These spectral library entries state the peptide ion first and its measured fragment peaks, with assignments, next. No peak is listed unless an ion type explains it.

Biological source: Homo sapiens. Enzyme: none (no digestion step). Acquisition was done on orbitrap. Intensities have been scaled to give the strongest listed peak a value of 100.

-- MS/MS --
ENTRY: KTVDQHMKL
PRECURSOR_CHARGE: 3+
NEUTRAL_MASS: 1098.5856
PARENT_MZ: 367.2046
"mass","Abund [%]","label"
"84.045","7","Imm-Q-NH3"
"84.081","100","Imm-K-NH3"
"86.097","37","Imm-L/I"
"101.072","4","Imm-Q"
"104.054","2","Imm-M"
"110.072","17","Imm-H"
"132.102","8","y1"
"243.172","3","y2-NH3"
"260.198","7","y2"
"264.653","3","y4++"
"320.170","7","y5-NH3++"
"361.529","3","precursor-NH3+++"
"381.153","9","internal DQH"
"386.196","3","y6++"
"391.238","5","y3"
"426.237","2","b4-H2O"
"427.221","5","b4-NH3"
"435.733","3","y7++"
"444.249","3","b4"
"512.194","7","internal DQHM"
"525.265","3","internal QHMK"
"528.301","6","y4"
"639.328","3","y5-NH3"
"656.355","2","y5"
"692.339","2","b6-NH3"
"753.370","2","y6-H2O"
"754.356","2","y6-NH3"
"771.386","16","y6"
P(correct): 0.99

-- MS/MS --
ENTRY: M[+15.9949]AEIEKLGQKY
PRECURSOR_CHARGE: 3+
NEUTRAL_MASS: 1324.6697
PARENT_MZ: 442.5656
"mass","Abund [%]","label"
"101.072","6","Imm-Q"
"102.056","19","Imm-E"
"136.076","100","Imm-Y"
"155.082","7","b2-CH4SO"
"182.082","45","y1"
"191.086","19","a2"
"219.080","9","b2"
"284.125","15","b3-CH4SO"
"296.162","9","y5-NH3++"
"299.172","6","internal LGQ"
"310.177","25","y2"
"348.122","9","b3"
"368.722","6","y6++"
"421.233","32","precursor-CH4SO+++"
"424.243","11","y7-H2O++"
"478.232","8","y4-NH3"
"489.785","6","y8++"
"495.259","35","y4"
"526.253","14","b5-CH4SO"
"545.302","9","y9-H2O++"
"554.309","5","y9++"
"608.342","18","y5"
"736.439","10","y6"
"865.477","9","y7"
P(correct): 0.99

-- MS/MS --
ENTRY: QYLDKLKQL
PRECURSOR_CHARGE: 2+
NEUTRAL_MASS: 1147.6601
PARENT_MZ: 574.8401
"mass","Abund [%]","label"
"84.045","29","Imm-Q-NH3"
"84.082","40","Imm-K-NH3"
"86.097","100","Imm-L/I"
"101.072","29","a1"
"132.102","16","y1"
"136.076","57","Imm-Y"
"229.119","16","internal LD"
"242.150","55","y2-H2O"
"242.186","16","internal KL"
"243.134","50","y2-NH3"
"244.130","11","internal DK"
"260.162","22","y2"
"264.135","51","a2"
"274.119","29","b2-H2O"
"292.130","17","b2"
"357.215","16","internal LDK"
"387.204","10","b3-H2O"
"388.188","10","b3-NH3"
"388.255","31","y3"
"405.216","9","b3"
"436.256","20","b7-H2O++"
"445.261","9","b7++"
"470.298","17","internal LDKL"
"485.306","8","internal DKLK"
"500.286","37","b8-H2O++"
"500.777","34","b8-NH3++"
"502.230","19","b4-H2O"
"509.291","19","b8++"
"565.834","68","precursor-H2O++"
"566.326","28","precursor-NH3++"
"629.436","17","y5"
"630.326","11","b5-H2O"
"761.430","11","b6"
"857.551","29","y7"
"871.507","13","b7-H2O"
"872.485","15","b7-NH3"
P(correct): 0.99

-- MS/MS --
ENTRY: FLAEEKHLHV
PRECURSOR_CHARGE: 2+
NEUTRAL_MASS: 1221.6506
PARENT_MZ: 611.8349
"mass","Abund [%]","label"
"86.096","39","Imm-L/I"
"102.055","4","Imm-E"
"110.072","25","Imm-H"
"120.081","83","Imm-F"
"157.134","8","internal LA-CO"
"173.093","6","internal AE-CO"
"185.129","4","internal LA"
"201.087","5","internal AE"
"233.165","100","a2"
"237.134","4","y2-H2O"
"251.152","9","internal HL"
"255.146","37","y2"
"261.160","44","b2"
"314.173","3","internal LAE"
"332.197","9","b3"
"368.231","9","y3"
"379.243","3","internal KHL"
"437.234","7","y7-H2O++"
"446.235","3","y7++"
"481.758","24","y8++"
"505.289","17","y4"
"538.301","13","y9++"
"553.293","5","b9++"
"633.384","10","y5"
"744.422","5","y6-H2O"
"762.423","12","y6"
"837.429","15","b7-H2O"
"873.460","4","y7-H2O"
"891.474","15","y7"
"944.499","10","y8-H2O"
"962.507","66","y8"
"968.522","12","b8"
"1075.600","6","y9"
P(correct): 0.99

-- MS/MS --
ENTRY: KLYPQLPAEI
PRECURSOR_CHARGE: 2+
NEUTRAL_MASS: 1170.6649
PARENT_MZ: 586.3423
"mass","Abund [%]","label"
"84.081","40","Imm-K-NH3"
"86.097","100","Imm-L/I"
"101.072","6","Imm-Q"
"102.056","21","Imm-E"
"132.102","51","y1"
"136.076","50","Imm-Y"
"141.103","19","internal PA-CO"
"169.098","44","internal PA"
"201.087","11","internal AE"
"224.177","6","b2-H2O"
"226.119","51","internal PQ"
"242.186","6","b2"
"243.135","64","y2-H2O"
"249.160","16","internal LY-CO"
"261.146","9","y2"
"277.154","6","internal LY"
"298.140","58","internal PAE"
"315.686","9","b5++"
"332.184","5","y3"
"339.204","67","internal PQL"
"377.255","9","a3"
"387.241","25","b3-H2O"
"388.226","6","b3-NH3"
"389.182","7","internal YPQ"
"405.252","35","b3"
"411.225","16","y4-H2O"
"429.236","54","y4"
"502.266","13","internal LYPQ"
"507.294","9","internal PQLPA"
"542.322","8","y5"
"630.363","25","b5"
"636.339","17","internal PQLPAE"
"715.457","25","a6"
"743.447","90","b6"
"767.424","7","y7"
"911.538","35","b8"
"1040.578","22","b9"
P(correct): 0.99